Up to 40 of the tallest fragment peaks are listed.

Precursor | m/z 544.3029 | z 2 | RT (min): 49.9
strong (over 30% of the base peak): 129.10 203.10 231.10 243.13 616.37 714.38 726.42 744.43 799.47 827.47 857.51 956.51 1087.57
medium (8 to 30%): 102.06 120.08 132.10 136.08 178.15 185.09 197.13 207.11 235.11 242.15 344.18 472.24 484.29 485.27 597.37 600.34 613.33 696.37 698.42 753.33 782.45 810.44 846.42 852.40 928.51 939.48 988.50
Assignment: TELQKNIEI (0.99)
Modified residues: none | Calculated monoisotopic mass: 1086.5921 Da | Precursor mass error: -0.8 ppm | Matched intensity: 74% | Bond coverage: 7 of 8 | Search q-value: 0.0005 | Source protein: Retinoblastoma-associated protein (RB1, P06400)
Ions assigned:
* 102.06 = E immonium
* 132.10 = y1
* 203.10 = a2
* 231.10 = b2
* 242.15 = LQ internal
* 243.13 = y2-H2O
* 344.18 = b3
* 472.24 = b4
* 484.29 = LQKN internal
* 485.27 = y8-NH3++
* 600.34 = b5
* 616.37 = y5
* 696.37 = b6-H2O
* 714.38 = b6
* 726.42 = y6-H2O
* 744.43 = y6
* 799.47 = a7
* 810.44 = b7-NH3
* 827.47 = b7
* 857.51 = y7
* 928.51 = a8
* 939.48 = b8-NH3
* 956.51 = b8

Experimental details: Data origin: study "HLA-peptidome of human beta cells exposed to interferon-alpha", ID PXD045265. The sample was obtained from Homo sapiens. Sample conditions: strain: ECN90 beta-cell line; material: pancreatic beta cells; treatment: interferon-alpha; fraction: odd HPLC fractions pool. The peptides were analyzed without enzymatic digestion. The instrument used was Q Exactive HF.